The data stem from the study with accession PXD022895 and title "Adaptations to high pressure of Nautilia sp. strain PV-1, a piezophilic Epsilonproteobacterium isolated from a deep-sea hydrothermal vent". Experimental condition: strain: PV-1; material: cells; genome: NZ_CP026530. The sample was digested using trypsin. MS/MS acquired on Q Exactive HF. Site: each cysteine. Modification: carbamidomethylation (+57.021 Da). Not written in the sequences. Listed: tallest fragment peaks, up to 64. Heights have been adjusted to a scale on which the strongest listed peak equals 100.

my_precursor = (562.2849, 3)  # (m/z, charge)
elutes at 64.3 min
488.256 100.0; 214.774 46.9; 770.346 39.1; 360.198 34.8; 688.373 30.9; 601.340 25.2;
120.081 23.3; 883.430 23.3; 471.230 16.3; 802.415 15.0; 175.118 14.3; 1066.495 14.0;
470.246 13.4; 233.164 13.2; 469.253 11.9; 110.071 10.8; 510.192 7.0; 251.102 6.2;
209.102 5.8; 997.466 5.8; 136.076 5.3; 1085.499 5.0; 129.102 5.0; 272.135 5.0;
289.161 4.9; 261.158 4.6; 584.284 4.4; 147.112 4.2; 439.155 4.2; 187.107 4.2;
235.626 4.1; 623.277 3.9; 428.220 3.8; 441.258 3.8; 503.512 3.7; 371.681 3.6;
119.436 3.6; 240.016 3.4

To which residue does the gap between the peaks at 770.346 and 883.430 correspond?
A gap of 113.084 fits leucine or isoleucine (L/I), residue mass 113.084.

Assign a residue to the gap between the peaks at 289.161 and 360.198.
The gap equals 71.037 and corresponds to alanine (A), which has a residue mass of 71.037.

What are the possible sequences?
FIAHN[Deamidated]GEINSIQANR
Chance of being right: 98%

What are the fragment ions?
m/z 110.071: immonium H
m/z 120.081: immonium F
m/z 175.118: y1
m/z 209.102: internal AH
m/z 233.164: a2
m/z 261.158: b2
m/z 272.135: y2-NH3
m/z 289.161: y2
m/z 360.198: y3
m/z 439.155: internal HN[Deamidated]GE
m/z 441.258: a4
m/z 469.253: b4
m/z 470.246: y4-H2O
m/z 471.230: y4-NH3
m/z 488.256: y4
m/z 584.284: b5
m/z 601.340: y5
m/z 688.373: y6
m/z 770.346: b7
m/z 802.415: y7
m/z 883.430: b8
m/z 997.466: b9
m/z 1066.495: b10-H2O

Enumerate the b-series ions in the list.
b2, b4, b5, b7, b8 and b9.

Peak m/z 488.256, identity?
Peak m/z 488.256 -> y4: the last 4 residues (QANR), charge 1+.

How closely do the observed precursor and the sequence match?
That is an error of 0.0 ppm, since the calculated m/z is 562.2849.

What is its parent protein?
glutamate synthase (NADPH) (NAMH_1569, B9L6G9, Nautilia profundicola), residues 227 to 241.